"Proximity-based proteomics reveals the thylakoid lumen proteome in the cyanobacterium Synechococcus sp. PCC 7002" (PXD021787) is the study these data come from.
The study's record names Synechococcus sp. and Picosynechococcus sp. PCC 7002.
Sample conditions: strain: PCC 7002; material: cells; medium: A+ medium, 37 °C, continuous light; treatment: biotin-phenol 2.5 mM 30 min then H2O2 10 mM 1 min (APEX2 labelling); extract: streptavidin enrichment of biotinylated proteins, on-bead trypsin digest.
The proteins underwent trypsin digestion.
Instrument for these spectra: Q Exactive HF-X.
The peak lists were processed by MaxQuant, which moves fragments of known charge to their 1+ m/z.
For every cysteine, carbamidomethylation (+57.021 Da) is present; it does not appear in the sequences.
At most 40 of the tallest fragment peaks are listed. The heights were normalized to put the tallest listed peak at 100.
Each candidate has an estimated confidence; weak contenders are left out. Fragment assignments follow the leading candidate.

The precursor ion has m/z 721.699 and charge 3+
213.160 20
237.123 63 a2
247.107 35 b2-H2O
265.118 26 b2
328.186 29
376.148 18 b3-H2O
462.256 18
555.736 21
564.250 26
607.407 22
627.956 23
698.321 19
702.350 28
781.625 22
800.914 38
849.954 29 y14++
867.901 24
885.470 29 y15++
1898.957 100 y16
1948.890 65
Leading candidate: YTEAVEQFRESVNPQPLR
Confidence: 60%